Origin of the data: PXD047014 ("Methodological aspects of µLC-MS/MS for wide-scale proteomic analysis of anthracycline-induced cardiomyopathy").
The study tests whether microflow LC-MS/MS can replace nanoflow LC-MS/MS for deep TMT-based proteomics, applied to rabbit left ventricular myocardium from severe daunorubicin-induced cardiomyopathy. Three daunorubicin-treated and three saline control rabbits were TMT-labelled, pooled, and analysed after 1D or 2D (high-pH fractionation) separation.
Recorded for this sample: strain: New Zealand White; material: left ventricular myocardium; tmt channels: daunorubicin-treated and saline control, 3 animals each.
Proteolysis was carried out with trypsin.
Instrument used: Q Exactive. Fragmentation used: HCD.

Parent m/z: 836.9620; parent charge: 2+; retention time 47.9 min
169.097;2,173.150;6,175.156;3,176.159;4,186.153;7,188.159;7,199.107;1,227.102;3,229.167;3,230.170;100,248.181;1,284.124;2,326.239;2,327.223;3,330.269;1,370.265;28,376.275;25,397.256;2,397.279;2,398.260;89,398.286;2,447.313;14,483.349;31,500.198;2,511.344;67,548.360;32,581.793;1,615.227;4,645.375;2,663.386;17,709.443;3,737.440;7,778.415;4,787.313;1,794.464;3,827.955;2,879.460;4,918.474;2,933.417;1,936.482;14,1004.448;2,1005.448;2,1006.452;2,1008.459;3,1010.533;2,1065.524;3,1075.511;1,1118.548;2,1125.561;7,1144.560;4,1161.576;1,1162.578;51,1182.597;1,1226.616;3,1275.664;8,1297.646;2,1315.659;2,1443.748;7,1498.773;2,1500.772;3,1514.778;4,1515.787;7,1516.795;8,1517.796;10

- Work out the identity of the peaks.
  {"y(1) +K[TMT6plex]": 376.275, "y(2) +A": 447.313, "y(3) +T": 548.360, "y(4) +D": 663.386, "y(5) +D": 778.415, "y(6) +T": 879.460, "y(7) +G": 936.482, "y(8) +E": 1065.524, "y(9) +P": 1162.578, "y(9)²⁺": 581.793, "y(10) +L": 1275.664, "b(1) +[TMT6plex]-P": 327.223, "b(2) +A": 398.260, "b(3) +L": 511.344, "b(5) +PE": 737.440, "b(6) +G": 794.464, "b(8) +TD": 1010.533, "b(9) +D": 1125.561, "b(10) +T": 1226.616, "b(11) +A": 1297.646, "y(4)-H2O": 645.375, "y(7)-H2O": 918.474, "y(9)-H2O": 1144.560, "a(2)": 370.265, "a(3)": 483.349, "a(5)": 709.443, "parent-H2O²⁺": 827.955, "internal-PE-CO": 199.107, "internal-PE": 227.102, "internal-PEG": 284.124, "internal-PEGTD": 500.198, "internal-PEGTDD": 615.227, "whole tag": 230.170}

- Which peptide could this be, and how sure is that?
  [TMT6plex]-PALPEGTDDTAK[TMT6plex]
Assignment confidence: 99%

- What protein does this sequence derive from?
  Gelsolin (GSN, A0A5F9DBJ1), residues 227 to 238.

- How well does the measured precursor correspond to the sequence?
  m/z (calc) = 836.9615; error = +0.6 ppm.

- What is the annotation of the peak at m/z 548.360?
  m/z 548.360 represents y(3), namely the last 3 residues (TAK), charge 1+.